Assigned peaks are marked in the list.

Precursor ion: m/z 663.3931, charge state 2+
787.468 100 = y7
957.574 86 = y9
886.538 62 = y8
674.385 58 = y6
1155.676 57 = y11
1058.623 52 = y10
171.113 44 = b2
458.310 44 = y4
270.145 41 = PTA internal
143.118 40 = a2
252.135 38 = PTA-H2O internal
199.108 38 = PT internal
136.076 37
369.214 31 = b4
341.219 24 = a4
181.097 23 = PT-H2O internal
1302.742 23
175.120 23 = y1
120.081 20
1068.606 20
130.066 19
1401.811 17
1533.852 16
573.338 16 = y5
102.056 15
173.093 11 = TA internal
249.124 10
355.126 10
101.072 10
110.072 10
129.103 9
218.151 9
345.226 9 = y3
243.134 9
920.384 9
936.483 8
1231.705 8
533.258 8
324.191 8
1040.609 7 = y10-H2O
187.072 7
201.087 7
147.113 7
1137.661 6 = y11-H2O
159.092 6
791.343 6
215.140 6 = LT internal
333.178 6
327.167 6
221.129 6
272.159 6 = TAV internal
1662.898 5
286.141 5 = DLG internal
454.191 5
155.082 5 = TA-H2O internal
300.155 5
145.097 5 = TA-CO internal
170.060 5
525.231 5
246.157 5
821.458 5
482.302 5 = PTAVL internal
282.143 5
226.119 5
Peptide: GIPTAVLTDLGIR
Certainty: 99%
Mods: none | Chemical formula: C59H104N16O18 | Calculated monoisotopic mass: 1324.7715 Da | Explained intensity: 70% | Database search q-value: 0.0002 | Taxon: Streptomyces rimosus

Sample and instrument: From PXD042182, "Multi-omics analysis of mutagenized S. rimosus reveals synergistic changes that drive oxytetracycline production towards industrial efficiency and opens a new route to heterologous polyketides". Sample organism: Streptomyces rimosus subsp. rimosus. Recorded for this sample: material: cells. For digestion, trypsin was used. These spectra were measured on Q Exactive HF. Fragment m/z values are singly charged equivalents where a charge could be assigned, and as recorded otherwise.